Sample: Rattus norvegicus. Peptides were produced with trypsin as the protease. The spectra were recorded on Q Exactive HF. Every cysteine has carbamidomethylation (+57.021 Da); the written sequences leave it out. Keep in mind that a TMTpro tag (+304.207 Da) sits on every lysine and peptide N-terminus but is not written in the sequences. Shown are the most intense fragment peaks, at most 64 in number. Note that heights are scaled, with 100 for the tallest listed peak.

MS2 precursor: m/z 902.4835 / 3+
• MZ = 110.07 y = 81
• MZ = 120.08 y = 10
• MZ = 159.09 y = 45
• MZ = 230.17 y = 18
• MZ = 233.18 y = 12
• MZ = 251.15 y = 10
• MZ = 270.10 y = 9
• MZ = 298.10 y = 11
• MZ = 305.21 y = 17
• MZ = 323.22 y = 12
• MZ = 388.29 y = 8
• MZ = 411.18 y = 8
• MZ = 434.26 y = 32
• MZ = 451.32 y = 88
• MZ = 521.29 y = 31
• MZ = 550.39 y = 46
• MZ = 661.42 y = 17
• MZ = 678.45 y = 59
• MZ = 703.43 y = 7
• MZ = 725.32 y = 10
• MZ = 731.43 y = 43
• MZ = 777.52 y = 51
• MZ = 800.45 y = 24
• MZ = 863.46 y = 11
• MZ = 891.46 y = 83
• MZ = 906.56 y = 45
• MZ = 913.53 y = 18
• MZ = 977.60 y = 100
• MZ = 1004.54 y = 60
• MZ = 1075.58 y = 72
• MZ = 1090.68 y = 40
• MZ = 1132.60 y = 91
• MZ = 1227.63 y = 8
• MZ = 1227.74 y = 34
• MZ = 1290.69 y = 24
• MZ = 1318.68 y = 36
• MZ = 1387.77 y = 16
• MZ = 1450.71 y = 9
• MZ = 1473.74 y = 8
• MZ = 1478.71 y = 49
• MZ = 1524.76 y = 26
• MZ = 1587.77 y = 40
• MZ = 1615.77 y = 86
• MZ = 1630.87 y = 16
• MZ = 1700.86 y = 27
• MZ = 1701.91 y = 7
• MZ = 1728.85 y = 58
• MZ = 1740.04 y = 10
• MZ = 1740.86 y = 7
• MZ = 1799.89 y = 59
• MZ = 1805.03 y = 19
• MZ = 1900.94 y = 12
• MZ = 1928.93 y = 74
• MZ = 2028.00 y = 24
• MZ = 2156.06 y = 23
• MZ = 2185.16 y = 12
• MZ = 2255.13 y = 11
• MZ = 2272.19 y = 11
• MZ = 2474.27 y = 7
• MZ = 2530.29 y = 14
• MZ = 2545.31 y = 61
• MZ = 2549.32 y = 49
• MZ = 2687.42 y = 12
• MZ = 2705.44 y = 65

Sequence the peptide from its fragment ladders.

The precursor, m/z 902.4835 with charge state 3+, has neutral mass 2704.429 Da.

The y ions, taken from the C-terminus, build up from water plus a proton (19.018):
y1 451.32: +432.30 = K(+304.21)
y2 550.39: +99.07 = V
y3 678.45: +128.06 = Q
y4 777.52: +99.07 = V
y5 906.56: +129.04 = E
y6 977.60: +71.04 = A
y7 1090.68: +113.08 = L/I
y8 1227.74: +137.06 = H
y9 1387.77: +160.03 = C(+57.02)
y11 1630.87: +243.10 = a gap that may be D + Q, or E + N, or G + W (this step gives no order)
y12 1701.91: +71.04 = A
y(n) 2185.16: +483.25 = an unresolved gap
y(n) 2272.19: +87.03 = S
Intact peptide (MH+) less the final y ion: 433.25 = E with the terminal +304.21

In the b series, reading runs from the N-terminus and begins at a proton (1.007):
b1 434.26: +433.25 = E with the terminal +304.21
b2 521.29: +87.03 = S
b4 731.43: +210.14 = a gap that may be L/I + P (this step gives no order)
b5 891.46: +160.03 = C(+57.02)
b6 1004.54: +113.08 = L/I
b7 1075.58: +71.04 = A
b8 1132.60: +57.02 = G
b9 1318.68: +186.08 = W
b10 1478.71: +160.03 = C(+57.02)
b11 1615.77: +137.06 = H
b12 1728.85: +113.08 = L/I
b13 1799.89: +71.04 = A
b14 1928.93: +129.04 = E
b15 2028.00: +99.07 = V
b16 2156.06: +128.06 = Q
b17 2255.13: +99.07 = V
Mass difference, last b ion to MH+ minus H2O: 432.30 = K(+304.21)

Result: ES<gap 210.14>CLAGWCHLAEVQVK, incomplete where a mass is shown. Mass does not tell L from I, so L stands for either.

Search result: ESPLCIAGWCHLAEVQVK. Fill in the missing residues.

210.14 Da is PL, whose residues add up to 210.137.
Total: 2704.433 Da calculated, 2704.429 Da from the precursor.

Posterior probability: 99%
Explained peaks:
110.07,imm H
159.09,imm W
251.15,internal-HL
270.10,internal-CH-CO
298.10,internal-CH
305.21,tag ion
411.18,internal-CHL
434.26,b1
451.32,y1
521.29,b2
550.39,y2
661.42,y3-NH3
678.45,y3
703.43,a4
731.43,b4
777.52,y4
863.46,a5
891.46,b5
906.56,y5
977.60,y6
1004.54,b6
1075.58,b7
1090.68,y7
1132.60,b8
1227.74,y8
1290.69,a9
1318.68,b9
1387.77,y9
1450.71,a10
1478.71,b10
1587.77,a11
1615.77,b11
1630.87,y11
1700.86,a12
1701.91,y12
1728.85,b12
1799.89,b13
1900.94,a14
1928.93,b14
2028.00,b15
2156.06,b16
2185.16,y16
2255.13,b17
2272.19,y17
2705.44,p